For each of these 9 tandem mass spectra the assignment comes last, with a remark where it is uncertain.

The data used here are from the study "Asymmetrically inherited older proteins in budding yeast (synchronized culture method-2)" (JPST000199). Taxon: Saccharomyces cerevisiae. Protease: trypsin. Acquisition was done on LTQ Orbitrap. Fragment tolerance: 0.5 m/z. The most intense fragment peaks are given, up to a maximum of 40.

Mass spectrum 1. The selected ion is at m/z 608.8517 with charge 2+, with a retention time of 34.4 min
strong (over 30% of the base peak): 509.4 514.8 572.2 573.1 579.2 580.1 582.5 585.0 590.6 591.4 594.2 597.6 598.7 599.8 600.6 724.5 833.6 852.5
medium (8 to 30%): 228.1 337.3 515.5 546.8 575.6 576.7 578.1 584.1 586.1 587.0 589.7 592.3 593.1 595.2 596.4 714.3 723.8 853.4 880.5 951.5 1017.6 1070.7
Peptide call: STGLK(+6)NASDALK(+6) [50%] or other [50%]
Matched peaks:
  228.1 b3-H2O
  337.3 y3
  514.8 y10^2
  599.8 precursor-H2O^2
  724.5 y7
  880.5 b9
  951.5 b10

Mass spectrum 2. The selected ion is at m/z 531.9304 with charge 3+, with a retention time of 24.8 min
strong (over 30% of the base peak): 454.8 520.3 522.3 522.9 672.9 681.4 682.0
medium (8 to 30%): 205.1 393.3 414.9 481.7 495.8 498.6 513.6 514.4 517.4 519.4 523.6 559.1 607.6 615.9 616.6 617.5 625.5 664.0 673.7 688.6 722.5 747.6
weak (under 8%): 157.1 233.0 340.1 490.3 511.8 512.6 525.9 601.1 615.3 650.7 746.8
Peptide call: TMMNHQYASHVLR(+6) [99%]
Mods: a heavy SILAC label on R13; Formula: C61[13C]6H106N22O19S2; Calculated mass: 1592.7647 Da; Residues the ladder does not order: Q6-Y7, S9-H10, L12-R13
Matched peaks:
  205.1 a2
  393.3 y3
  454.8 y11^3
  490.3 y8^2
  498.6 y12^3
  559.1 y9^2
  615.3 b5
  615.9 y10^2
  617.5 y5
  650.7 b11^2
  681.4 y11^2
  688.6 y6
  746.8 y12^2

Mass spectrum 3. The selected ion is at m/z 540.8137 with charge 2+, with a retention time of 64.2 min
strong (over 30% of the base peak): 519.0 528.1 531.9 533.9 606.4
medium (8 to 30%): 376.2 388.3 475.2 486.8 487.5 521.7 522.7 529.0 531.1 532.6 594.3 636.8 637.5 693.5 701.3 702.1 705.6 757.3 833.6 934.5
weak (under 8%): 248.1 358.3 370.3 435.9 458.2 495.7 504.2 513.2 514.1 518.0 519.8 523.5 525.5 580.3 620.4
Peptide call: C(cam)SQVLVQIK(+6) [55%] or other [45%]
Matched peaks:
  248.1 b2
  358.3 b3-H2O
  376.2 b3
  458.2 b4-NH3
  475.2 b4
  531.9 precursor-H2O^2
  606.4 y5
  705.6 y6
  833.6 y7

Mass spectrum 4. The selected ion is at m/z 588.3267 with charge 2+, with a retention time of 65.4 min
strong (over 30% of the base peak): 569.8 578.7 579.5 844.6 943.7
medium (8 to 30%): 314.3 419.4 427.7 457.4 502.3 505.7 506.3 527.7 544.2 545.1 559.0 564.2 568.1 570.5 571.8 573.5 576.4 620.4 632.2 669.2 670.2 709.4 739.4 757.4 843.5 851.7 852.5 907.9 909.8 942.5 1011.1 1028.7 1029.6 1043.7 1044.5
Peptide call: MTVSSYQILK(+6) [99%]
Mods: a heavy SILAC label on K10; Formula: C46[13C]6H88N12O16S; Calculated mass: 1174.6363 Da; Residues the ladder does not order: M1-T2, Q7-K10
Matched peaks:
  314.3 b3-H2O
  419.4 b4
  506.3 b5
  579.5 precursor-H2O^2
  669.2 b6
  670.2 y5
  739.4 y6-H2O
  757.4 y6
  844.6 y7
  943.7 y8

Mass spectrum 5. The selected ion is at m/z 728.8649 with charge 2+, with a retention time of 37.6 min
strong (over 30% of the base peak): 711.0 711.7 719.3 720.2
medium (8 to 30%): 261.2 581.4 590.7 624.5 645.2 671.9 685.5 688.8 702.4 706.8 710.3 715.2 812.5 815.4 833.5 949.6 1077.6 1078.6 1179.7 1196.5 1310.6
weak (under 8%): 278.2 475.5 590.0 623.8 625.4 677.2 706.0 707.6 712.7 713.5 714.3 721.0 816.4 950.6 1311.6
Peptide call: NYTEHSTPFLNK(+6) [99%]
Mods: a heavy SILAC label on K12; Formula: C59[13C]6H95N17O21; Calculated mass: 1455.7090 Da; Residues the ladder does not order: S6-T7, P8-F9, L10-K12
Matched peaks:
  261.2 b2-NH3
  278.2 b2
  475.5 y8^2
  581.4 y10-H2O^2
  590.7 y10^2
  624.5 y5
  625.4 y5+i
  645.2 b5
  671.9 y11^2
  714.3 b6-H2O
  720.2 precursor-H2O^2
  812.5 y7
  815.4 b7-H2O
  833.5 b7
  949.6 y8
  950.6 y8+i
  1077.6 b9
  1078.6 y9
  1179.7 y10

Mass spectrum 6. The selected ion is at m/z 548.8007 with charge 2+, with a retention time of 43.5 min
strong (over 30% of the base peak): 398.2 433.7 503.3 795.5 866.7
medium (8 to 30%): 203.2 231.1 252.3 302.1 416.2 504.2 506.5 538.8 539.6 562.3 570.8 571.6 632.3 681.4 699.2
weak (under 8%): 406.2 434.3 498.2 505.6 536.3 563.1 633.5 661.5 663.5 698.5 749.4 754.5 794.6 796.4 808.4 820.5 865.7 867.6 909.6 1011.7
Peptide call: VMAPYLPGSR(+6) [70%] or other [30%]
Matched peaks:
  203.2 a2
  231.1 b2
  302.1 b3
  398.2 y7^2
  433.7 y8^2
  562.3 b5
  681.4 y6-NH3
  698.5 y6
  754.5 b7-H2O
  795.5 y7
  796.4 y7+i
  866.7 y8
  867.6 y8+i

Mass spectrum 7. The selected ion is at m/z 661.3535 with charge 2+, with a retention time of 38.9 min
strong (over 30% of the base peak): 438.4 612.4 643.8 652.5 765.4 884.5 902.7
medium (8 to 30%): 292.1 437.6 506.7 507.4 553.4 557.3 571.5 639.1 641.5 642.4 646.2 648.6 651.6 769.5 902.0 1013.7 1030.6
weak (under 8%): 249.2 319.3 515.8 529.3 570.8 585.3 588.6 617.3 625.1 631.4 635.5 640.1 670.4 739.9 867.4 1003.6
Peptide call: YQQHIVDLSGR(+6) [99%]
Mods: a heavy SILAC label on R11; Formula: C51[13C]6H90N18O18; Calculated mass: 1320.6882 Da; Residues the ladder does not order: Y1-Q2, L8-R11
Matched peaks:
  292.1 b2
  438.4 y4
  515.8 y9^2
  529.3 a4
  553.4 y5
  557.3 b4
  570.8 y10-H2O^2
  635.5 y6-NH3
  642.4 a5
  670.4 b5
  765.4 y7
  769.5 b6
  867.4 b7-NH3
  884.5 b7
  902.7 y8
  1013.7 y9-NH3
  1030.6 y9

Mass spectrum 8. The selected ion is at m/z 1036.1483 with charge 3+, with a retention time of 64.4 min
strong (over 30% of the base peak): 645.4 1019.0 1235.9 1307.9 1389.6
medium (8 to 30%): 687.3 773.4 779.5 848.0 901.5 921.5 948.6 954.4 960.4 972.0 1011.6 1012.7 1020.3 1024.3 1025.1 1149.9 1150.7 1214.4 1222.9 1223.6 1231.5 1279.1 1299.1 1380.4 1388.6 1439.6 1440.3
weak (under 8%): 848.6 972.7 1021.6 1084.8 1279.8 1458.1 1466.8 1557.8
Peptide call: NNTYGSGNNQNTFHPSPQLQQQPQNMR(+6) [90%]
Mods: a heavy SILAC label on R27; Formula: C122[13C]6H194N44O45S; Calculated mass: 3105.4167 Da; Residues the ladder does not order: G7-N8, N9-N11, P15-S16, P17-R27
Matched peaks:
  687.3 y11^2
  779.5 y6 or y13^2
  848.0 y14^2
  921.5 y15^2
  960.4 y25^3
  972.0 y16^2
  1149.9 y19^2
  1235.9 y21^2
  1279.1 y22^2
  1307.9 y23^2
  1389.6 y24^2
  1439.6 y25^2
  1557.8 y13

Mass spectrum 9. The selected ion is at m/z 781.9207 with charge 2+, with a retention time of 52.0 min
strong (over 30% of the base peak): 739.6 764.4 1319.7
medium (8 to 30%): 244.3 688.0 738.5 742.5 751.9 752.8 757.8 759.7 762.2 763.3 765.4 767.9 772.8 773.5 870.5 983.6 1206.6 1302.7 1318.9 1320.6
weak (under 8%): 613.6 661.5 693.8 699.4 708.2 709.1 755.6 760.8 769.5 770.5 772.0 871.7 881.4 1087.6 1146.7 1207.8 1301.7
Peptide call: STNNYIQEHLIPK(+6) [99%]
Mods: a heavy SILAC label on K13; Formula: C63[13C]6H109N19O22; Calculated mass: 1561.8196 Da; Residues the ladder does not order: L10-K13
Matched peaks:
  613.6 y5
  688.0 y11^2
  738.5 y12^2
  742.5 y6
  772.8 precursor-H2O^2
  870.5 y7
  871.7 y7+i
  983.6 y8
  1087.6 b9
  1146.7 y9